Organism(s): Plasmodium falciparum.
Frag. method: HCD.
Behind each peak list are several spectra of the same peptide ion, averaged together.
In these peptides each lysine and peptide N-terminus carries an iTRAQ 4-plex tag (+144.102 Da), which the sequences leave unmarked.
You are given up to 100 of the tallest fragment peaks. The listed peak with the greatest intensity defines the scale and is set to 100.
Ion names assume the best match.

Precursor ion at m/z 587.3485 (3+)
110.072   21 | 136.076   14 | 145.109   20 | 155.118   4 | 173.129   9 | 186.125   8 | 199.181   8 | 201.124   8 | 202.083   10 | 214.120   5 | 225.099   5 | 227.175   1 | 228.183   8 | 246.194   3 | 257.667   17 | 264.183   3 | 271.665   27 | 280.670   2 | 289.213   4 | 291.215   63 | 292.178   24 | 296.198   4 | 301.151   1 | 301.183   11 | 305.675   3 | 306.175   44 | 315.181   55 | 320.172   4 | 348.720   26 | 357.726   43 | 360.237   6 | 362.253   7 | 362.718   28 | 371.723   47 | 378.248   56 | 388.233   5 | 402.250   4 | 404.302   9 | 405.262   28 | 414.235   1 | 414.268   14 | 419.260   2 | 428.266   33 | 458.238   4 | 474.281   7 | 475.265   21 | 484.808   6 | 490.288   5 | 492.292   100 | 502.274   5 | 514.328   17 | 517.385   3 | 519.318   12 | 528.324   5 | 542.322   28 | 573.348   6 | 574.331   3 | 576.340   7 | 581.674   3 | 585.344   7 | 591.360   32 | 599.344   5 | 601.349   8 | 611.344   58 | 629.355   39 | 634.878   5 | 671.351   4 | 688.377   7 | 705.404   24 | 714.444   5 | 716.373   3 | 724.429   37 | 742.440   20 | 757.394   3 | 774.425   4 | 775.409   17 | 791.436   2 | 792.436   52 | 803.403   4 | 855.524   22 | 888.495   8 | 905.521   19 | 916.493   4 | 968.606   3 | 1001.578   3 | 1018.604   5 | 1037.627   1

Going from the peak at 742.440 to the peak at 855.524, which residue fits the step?
For a gap of 113.084, the match is leucine or isoleucine (L/I), with residue mass 113.084.

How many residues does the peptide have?
13 residues.

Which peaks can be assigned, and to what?
291.215: y1
378.248: y2
492.292: y3
591.360: y4
705.404: y5
792.436: y6
905.521: y7
1018.604: y8
490.288: y12^3+
292.178: b1
405.262: b2
542.322: b3
271.665: b3^2+
629.355: b4
315.181: b4^2+
742.440: b5
371.723: b5^2+
855.524: b6
428.266: b6^2+
968.606: b7
484.808: b7^2+
528.324: b8^2+
585.344: b9^2+
634.878: b10^2+
360.237: y2-18
474.281: y3-18
475.265: y3-17
573.348: y4-18
574.331: y4-17
688.377: y5-17
774.425: y6-18
775.409: y6-17
888.495: y7-17
1001.578: y8-17
601.349: y10-17^2+
611.344: b4-18
306.175: b4-18^2+
724.429: b5-18
362.718: b5-18^2+
419.260: b6-18^2+
1037.627: b8-18
519.318: b8-18^2+
576.340: b9-18^2+
264.183: a1
514.328: a3
714.444: a5
581.674: p-17^3+
173.129: int(SI-28)
186.125: int(NV-28)
199.181: int(II-28)
201.124: int(SI)
202.083: int(SN)
214.120: int(NV)
225.099: int(HS)
227.175: int(II)
301.151: int(SNV)
414.235: int(ISNV)
110.072: immonium H
145.109: cleaved tag

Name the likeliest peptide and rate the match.
FLHSIIISNVNSK - confident